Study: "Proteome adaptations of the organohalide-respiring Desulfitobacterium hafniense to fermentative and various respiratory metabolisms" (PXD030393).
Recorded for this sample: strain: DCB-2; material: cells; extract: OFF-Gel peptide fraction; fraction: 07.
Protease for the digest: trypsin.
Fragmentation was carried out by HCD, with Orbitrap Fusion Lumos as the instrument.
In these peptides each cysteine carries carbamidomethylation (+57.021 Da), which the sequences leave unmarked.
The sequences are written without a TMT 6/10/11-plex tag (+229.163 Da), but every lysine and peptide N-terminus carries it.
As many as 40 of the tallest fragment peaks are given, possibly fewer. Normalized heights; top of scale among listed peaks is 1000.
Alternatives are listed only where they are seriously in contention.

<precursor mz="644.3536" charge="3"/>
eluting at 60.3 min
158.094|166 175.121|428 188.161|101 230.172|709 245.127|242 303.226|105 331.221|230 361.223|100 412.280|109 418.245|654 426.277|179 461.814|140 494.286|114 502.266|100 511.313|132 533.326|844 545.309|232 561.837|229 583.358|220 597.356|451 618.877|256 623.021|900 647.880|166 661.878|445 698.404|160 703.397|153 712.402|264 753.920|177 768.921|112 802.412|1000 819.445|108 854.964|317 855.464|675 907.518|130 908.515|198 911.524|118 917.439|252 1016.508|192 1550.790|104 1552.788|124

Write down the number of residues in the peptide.
13 residues in total.

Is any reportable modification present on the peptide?
Yes. Modification list: oxidation on M10.

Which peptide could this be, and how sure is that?
1. TYKVDGAETM[+15.9949]VSR: 0.99

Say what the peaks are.
175.121 -> y1; 361.223 -> y3; 331.221 -> b1; 494.286 -> b2; 426.277 -> b3++; 533.326 -> b5++; 561.837 -> b6++; 597.356 -> b7++; 661.878 -> b8++; 712.402 -> b9++; 158.094 -> y1-NH3; 245.127 -> y2-NH3; 545.309 -> y5-CH4SO; 802.412 -> y8-CH4SO; 917.439 -> y9-CH4SO; 1016.508 -> y10-CH4SO; 703.397 -> b9-H2O++; 303.226 -> a1; 623.021 -> precursor-CH4SO+++; 230.172 -> intact tag